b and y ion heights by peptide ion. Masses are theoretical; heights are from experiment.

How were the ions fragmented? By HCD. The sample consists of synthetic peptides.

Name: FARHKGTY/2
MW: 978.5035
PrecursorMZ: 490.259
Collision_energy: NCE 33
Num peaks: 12
182.0812 70 y_1
219.1128 12 b_2
283.1288 24 y_2
320.6875 100 b_5++
349.1983 67 b_6++
375.2139 41 b_3
399.7221 97 b_7++
416.7249 15 y_7++
468.2453 36 y_4
512.2728 34 b_4
640.3678 84 b_5
697.3893 28 b_6

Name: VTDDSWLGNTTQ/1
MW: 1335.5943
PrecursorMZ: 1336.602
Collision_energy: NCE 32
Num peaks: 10
147.0764 28 y_1
248.1241 75 y_2
349.1718 24 y_3
431.1772 55 b_4
518.2093 46 b_5
633.3203 75 y_6
704.2886 100 b_6
817.3727 42 b_7
819.3995 24 y_7
1089.4847 31 b_10

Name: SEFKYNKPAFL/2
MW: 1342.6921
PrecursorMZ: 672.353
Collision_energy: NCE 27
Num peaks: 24
132.1019 6 y_1
217.0819 65 b_2
279.1703 33 y_2
350.2074 2 y_3
364.1503 17 b_3
447.2602 66 y_4
490.7818 29 y_8++
492.2453 12 b_4
497.7533 5 b_8++
533.2719 8 b_9++
564.3160 100 y_9++
575.3552 18 y_5
606.8060 26 b_10++
628.8373 5 y_10++
655.3086 28 b_5
689.3981 28 y_6
769.3515 18 b_6
852.4614 84 y_7
897.4465 28 b_7
980.5564 35 y_8
994.4993 2 b_8
1065.5364 18 b_9
1127.6248 18 y_9
1212.6047 3 b_10

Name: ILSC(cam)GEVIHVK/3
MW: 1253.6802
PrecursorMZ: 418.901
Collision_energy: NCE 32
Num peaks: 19
147.1128 29 y_1
192.1237 2 y_3++
227.1754 31 b_2
246.1812 37 y_2
248.6657 2 y_4++
298.2000 2 y_5++
314.2074 3 b_3
383.2401 91 y_3
391.2320 3 y_7++
471.2473 31 y_8++
496.3242 54 y_4
514.7633 12 y_9++
531.2595 2 b_5
595.3926 42 y_5
660.3021 2 b_6
724.4352 17 y_6
781.4567 100 y_7
941.4873 15 y_8
1028.5193 14 y_9

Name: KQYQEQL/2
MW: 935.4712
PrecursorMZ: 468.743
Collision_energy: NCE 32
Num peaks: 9
132.1019 100 y_1
257.1608 40 b_2
260.1605 19 y_2
274.6450 14 b_4++
339.1663 16 b_5++
420.2242 68 b_3
548.2827 70 b_4
677.3253 80 b_5
805.3839 42 b_6

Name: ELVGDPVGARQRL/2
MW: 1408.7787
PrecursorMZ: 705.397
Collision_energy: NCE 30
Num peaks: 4
243.1339 4 b_2
448.7749 100 y_8++
639.8493 4 b_12++
640.8753 4 y_12++

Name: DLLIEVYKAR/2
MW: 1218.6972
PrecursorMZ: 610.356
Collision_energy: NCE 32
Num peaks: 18
175.1190 6 y_1
229.1183 79 b_2
246.1561 5 y_2
318.6950 2 y_5++
342.2024 52 b_3
374.2510 6 y_3
383.2163 7 y_6++
439.7584 20 y_7++
455.2864 6 b_4
496.3004 22 y_8++
537.3143 24 y_4
552.8424 4 y_9++
584.3290 4 b_5
636.3828 37 y_5
683.3974 1 b_6
765.4254 100 y_6
878.5094 70 y_7
991.5935 24 y_8